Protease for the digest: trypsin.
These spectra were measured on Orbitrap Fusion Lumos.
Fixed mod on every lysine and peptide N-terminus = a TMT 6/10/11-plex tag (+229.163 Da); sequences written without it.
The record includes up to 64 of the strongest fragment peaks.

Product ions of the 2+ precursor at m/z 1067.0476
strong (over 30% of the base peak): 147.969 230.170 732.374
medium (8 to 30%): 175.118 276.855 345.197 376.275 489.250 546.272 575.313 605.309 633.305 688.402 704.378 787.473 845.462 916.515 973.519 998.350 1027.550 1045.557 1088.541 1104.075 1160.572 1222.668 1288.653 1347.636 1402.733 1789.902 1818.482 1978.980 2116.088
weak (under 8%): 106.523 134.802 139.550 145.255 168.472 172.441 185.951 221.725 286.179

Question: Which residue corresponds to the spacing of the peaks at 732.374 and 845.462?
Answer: With a residue mass of 113.084, leucine or isoleucine (L/I) matches the gap of 113.088.

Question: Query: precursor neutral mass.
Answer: Neutral mass: 2132.081 Da; formula: (m/z − 1.00728) × 2.

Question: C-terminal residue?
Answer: Arginine [R].

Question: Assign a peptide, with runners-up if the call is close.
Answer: DGSGSVLQDEEVLASLER - confident

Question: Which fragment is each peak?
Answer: 175.12 y1, 230.17 whole tag, 345.20 b1, 489.25 b3, 546.27 b4, 575.31 y5, 605.31 a5, 633.31 b5, 688.40 y6, 704.38 a6, 732.37 b6, 787.47 y7, 845.46 b7, 916.52 y8, 973.52 b8, 1027.55 y9-H2O, 1045.56 y9, 1088.54 b9, 1160.57 y10, 1288.65 y11

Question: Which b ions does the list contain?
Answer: b1, b3, b4, b5, b6, b7, b8 and b9.

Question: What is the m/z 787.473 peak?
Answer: Assignment for m/z 787.473: y7, i.e. the last 7 residues (VLASLER), charge 1+.

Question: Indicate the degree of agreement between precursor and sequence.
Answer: The calculated value is m/z 1067.0473, and the resulting error is +0.3 ppm.

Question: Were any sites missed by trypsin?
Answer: Missed cleavages: none.